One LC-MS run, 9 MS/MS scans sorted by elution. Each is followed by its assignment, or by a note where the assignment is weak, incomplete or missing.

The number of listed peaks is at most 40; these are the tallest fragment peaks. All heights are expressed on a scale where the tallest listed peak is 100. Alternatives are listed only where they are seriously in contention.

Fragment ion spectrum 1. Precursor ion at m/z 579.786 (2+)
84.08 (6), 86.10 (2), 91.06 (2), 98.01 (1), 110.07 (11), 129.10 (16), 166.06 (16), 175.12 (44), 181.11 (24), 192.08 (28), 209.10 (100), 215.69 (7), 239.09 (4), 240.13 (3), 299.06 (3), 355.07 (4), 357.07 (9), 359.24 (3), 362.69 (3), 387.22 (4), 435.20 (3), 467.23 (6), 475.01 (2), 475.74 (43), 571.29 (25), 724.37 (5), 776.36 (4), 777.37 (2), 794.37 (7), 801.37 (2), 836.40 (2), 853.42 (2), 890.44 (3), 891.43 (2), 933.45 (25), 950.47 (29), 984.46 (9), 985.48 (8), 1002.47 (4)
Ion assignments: 175.12 (y1 +R) | 467.23 (y3 +YE) | 724.37 (y5 +TR) | 362.69 (y5^2+) | 853.42 (y6 +E) | 950.47 (y7 +P) | 475.74 (y7^2+) | 209.10 (b2 +AH) | 435.20 (b4 +PE) | 984.46 (b8) | 836.40 (y6-NH3) | 933.45 (y7-NH3) | 181.11 (a2) | 776.36 (int(PETRYE)) | 110.07 (Imm-H)
Best candidate: AHPETRYER (0.99)
Chemical formula: C49H75N17O16
Explained intensity: 65%
Protein match: Tight junction protein 2 (Tjp2, Q9Z0U1)

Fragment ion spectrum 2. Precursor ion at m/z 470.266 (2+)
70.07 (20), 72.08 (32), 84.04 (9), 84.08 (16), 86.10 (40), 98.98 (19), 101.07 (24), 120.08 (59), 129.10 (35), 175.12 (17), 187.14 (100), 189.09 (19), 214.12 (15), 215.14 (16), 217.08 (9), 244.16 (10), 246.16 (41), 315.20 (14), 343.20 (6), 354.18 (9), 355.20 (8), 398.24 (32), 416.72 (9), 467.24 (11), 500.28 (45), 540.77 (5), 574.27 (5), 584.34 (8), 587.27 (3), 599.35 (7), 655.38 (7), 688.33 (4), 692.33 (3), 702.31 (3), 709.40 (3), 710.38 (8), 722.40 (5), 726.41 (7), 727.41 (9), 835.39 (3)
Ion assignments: 244.16 (y2 +PK) | 398.24 (y4 +PG) | 584.34 (y6 +SV) | 655.38 (y7 +A) | 726.41 (y8 +A) | 214.12 (b2 +VN) | 129.10 (y1-H2O) | 70.07 (Imm-P) | 72.08 (Imm-V) | 84.08 (Imm-K-NH3)
Best candidate: VNAASVPGPK (0.99)
Chemical formula: C41H70N12O13
Explained intensity: 26%
Protein match: Terminal uridylyltransferase 4 (Tut4, B2RX14)

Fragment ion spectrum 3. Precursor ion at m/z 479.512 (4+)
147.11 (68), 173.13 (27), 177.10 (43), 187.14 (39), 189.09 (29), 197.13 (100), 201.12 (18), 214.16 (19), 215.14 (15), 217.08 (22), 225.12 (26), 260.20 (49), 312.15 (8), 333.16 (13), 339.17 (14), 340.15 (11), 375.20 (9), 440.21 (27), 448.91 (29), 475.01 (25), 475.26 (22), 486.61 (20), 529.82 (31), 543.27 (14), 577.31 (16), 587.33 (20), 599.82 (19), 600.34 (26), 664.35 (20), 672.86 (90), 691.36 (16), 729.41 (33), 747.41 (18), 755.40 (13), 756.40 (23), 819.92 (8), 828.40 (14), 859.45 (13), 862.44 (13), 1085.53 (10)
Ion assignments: 147.11 (y1 +K) | 260.20 (y2 +L) | 529.82 (y9^2+) | 587.33 (y10^2+ +D) | 672.86 (y12^2+ +GN) | 448.91 (y12^3+) | 729.41 (y13^2+ +L) | 486.61 (y13^3+) | 599.82 (b11^2+) | 664.35 (y12-NH3^2+) | 225.12 (b2-NH3) | 339.17 (b3-H2O) | 340.15 (b3-NH3) | 440.21 (b4-H2O) | 214.16 (a2) | 475.01 (precursor-H2O^4+) | 475.26 (precursor-NH3^4+) | 187.14 (int(TL-CO)) | 189.09 (int(DT-CO)) | 197.13 (int(TL-H2O)) | 215.14 (int(TL)) | 217.08 (int(DT))
Best candidate: QLDTLGNDKGRLQSELK (0.90)
Chemical formula: C80H139N25O29
Explained intensity: 71%

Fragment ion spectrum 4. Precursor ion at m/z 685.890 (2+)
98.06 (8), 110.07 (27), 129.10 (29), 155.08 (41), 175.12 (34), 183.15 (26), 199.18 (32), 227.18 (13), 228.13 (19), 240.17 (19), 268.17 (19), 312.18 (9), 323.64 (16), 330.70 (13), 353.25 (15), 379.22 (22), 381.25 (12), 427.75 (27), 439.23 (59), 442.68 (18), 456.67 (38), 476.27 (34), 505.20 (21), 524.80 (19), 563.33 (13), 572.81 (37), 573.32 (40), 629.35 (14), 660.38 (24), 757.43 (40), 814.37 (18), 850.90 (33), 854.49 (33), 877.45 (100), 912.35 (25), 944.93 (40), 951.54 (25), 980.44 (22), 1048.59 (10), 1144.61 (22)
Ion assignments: 175.12 (y1 +R) | 312.18 (y2 +H) | 877.45 (y7) | 439.23 (y7^2+) | 1144.61 (y10 +GPI) | 572.81 (y10^2+) | 629.35 (y11^2+ +L) | 227.18 (b2 +IL) | 381.25 (b4 +GP) | 199.18 (a2) | 353.25 (a4) | 268.17 (int(LGP)) | 110.07 (Imm-H)
Best candidate: ILGPIPSHMIHR (0.99)
Chemical formula: C62H103N19O14S
Explained intensity: 37%
Protein match: Dual specificity protein kinase CLK3 (Clk3, O35492)

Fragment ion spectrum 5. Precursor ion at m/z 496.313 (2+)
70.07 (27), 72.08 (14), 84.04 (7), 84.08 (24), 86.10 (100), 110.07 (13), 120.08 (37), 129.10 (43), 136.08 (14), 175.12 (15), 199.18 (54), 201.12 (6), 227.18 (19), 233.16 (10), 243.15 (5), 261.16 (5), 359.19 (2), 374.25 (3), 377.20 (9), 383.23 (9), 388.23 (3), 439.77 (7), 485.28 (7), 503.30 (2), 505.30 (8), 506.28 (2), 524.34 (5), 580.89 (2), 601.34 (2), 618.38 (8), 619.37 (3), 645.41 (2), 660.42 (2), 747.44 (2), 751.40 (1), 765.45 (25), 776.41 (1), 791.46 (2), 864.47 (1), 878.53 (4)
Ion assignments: 377.20 (y3 +TEK) | 505.30 (y4 +K) | 618.38 (y5 +L) | 765.45 (y6 +F) | 383.23 (y6^2+) | 878.53 (y7 +L) | 439.77 (y7^2+) | 227.18 (b2 +LL) | 374.25 (b3 +F) | 129.10 (y1-H2O) | 359.19 (y3-H2O) | 747.44 (y6-H2O) | 199.18 (a2) | 233.16 (int(LF-CO)) | 261.16 (int(LF)) | 84.04 (Imm-E-H2O) | 84.08 (Imm-K-NH3) | 86.10 (Imm-L/I) | 120.08 (Imm-F)
Best candidate: LLFLKTEK (0.99)
Chemical formula: C48H82N10O12
Explained intensity: 74%
Protein match: Ribosomal L1 domain-containing protein 1 (Rsl1d1, Q8BVY0)

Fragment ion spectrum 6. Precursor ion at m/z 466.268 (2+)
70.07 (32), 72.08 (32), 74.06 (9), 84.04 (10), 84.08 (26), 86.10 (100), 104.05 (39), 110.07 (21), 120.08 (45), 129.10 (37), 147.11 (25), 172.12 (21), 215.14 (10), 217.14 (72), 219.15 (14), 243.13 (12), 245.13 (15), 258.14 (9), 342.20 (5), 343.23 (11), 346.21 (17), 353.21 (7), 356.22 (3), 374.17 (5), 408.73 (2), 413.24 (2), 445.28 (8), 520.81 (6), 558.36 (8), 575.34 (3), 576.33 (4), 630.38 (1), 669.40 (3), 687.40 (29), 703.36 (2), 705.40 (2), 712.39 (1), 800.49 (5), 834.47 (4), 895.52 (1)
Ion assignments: 147.11 (y1 +K) | 346.21 (y3 +AQ) | 445.28 (y4 +V) | 558.36 (y5 +L) | 687.40 (y6 +E) | 800.49 (y7 +L) | 245.13 (b2 +ML) | 374.17 (b3 +E) | 129.10 (y1-H2O) | 258.14 (y2-NH3) | 217.14 (a2) | 215.14 (int(LE-CO)) | 243.13 (int(LE)) | 342.20 (int(ELV)) | 356.22 (int(LEL)) | 413.24 (int(ELVA)) | 72.08 (Imm-V) | 84.04 (Imm-E-H2O) | 84.08 (Imm-K-NH3) | 86.10 (Imm-L/I) | 104.05 (Imm-M)
Best candidate: MLELVAQK (0.99)
Chemical formula: C41H74N10O12S
Explained intensity: 71%
Protein match: UBX domain-containing protein 1 (Ubxn1, Q922Y1)

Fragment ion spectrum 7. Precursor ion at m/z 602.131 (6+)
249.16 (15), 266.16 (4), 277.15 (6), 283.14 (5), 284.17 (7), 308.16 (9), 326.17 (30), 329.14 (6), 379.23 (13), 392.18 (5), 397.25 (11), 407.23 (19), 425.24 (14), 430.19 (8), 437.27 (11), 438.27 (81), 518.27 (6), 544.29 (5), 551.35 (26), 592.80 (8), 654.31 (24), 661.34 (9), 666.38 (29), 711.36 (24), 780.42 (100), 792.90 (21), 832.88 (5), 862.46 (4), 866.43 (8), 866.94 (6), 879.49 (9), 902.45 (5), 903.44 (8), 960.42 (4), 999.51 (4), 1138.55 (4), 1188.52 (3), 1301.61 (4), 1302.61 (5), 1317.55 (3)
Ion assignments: 284.17 (y2 +HK) | 518.27 (y4 +SF) | 711.36 (y12^2+) | 792.90 (y13^2+ +Y) | 866.43 (y14^2+ +F) | 903.44 (b16^2+) | 266.16 (y2-H2O) | 544.29 (y9-NH3^2+)
Best candidate: VLYIDIDIHHGDGVEEAFYTTDRVMTVSFHK (0.60)

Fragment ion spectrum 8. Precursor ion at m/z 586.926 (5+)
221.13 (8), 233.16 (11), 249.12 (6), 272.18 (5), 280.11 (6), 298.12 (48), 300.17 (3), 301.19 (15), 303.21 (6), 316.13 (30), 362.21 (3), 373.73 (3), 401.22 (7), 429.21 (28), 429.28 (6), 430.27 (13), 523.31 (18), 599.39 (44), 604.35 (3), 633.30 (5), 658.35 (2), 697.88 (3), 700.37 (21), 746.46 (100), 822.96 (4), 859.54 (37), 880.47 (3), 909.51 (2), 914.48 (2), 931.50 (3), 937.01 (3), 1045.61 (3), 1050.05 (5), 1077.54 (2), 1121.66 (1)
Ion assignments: 303.21 (y2 +KR) | 658.35 (y5 +EPE) | 697.88 (y11^2+) | 822.96 (y13^2+ +HI) | 880.47 (y14^2+ +D) | 937.01 (y15^2+ +I) | 1050.05 (y17^2+ +PE) | 700.37 (y17^3+) | 362.21 (b3 +LFT) | 604.35 (b5-H2O) | 233.16 (a2)
Best candidate: LFTFLPLPEIDHIMQLHVKEPEKR (0.90)
Chemical formula: C137H216N34O35S
Explained intensity: 14%
Protein match: Tyrosine--tRNA ligase, mitochondrial (Yars2, Q8BYL4)

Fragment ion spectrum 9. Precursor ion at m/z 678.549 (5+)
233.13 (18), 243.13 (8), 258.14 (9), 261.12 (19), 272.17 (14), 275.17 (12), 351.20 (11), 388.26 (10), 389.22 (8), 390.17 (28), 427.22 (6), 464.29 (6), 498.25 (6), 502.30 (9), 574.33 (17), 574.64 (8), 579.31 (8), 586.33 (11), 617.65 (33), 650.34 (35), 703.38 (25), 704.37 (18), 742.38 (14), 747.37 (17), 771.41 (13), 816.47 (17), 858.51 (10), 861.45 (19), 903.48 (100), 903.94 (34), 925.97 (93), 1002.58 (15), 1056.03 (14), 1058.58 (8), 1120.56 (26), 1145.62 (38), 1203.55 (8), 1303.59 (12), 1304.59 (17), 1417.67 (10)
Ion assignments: 275.17 (y2 +QK) | 388.26 (y3 +L) | 574.33 (y4 +W) | 703.38 (y5 +E) | 816.47 (y6 +L) | 903.48 (y7 +S) | 1002.58 (y8 +V) | 861.45 (b15^2+) | 574.64 (b15^3+) | 925.97 (b16^2+ +E) | 617.65 (b16^3+) | 1056.03 (b18^2+ +PY) | 1120.56 (b19^2+ +E) | 747.37 (b19^3+) | 258.14 (y2-NH3) | 233.13 (int(PY-CO)) | 243.13 (int(EL)) | 261.12 (int(PY)) | 390.17 (int(EPY))
Best candidate: HEEVKELYQRLPAGAEPYEFVSLEWLQK (0.90)
Chemical formula: C157H234N38O46
Explained intensity: 62%
Protein match: Ubiquitin carboxyl-terminal hydrolase 48 (Usp48, Q3V0C5)
Probable second peptide in the scan: NLPYKITAEEMYDIFGK (3+), giving 351.20 (y3) | 464.29 (y4) | 579.31 (y5) | 742.38 (y6) | 1303.59 (y11)

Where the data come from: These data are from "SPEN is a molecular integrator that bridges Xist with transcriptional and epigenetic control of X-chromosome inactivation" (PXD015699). Source organism: Mus musculus. Experimental condition: material: nuclear extract; extract: GFP-trap immunoprecipitate. The digest was prepared with trypsin. Note that the data were acquired on Q Exactive HF-X with HCD fragmentation.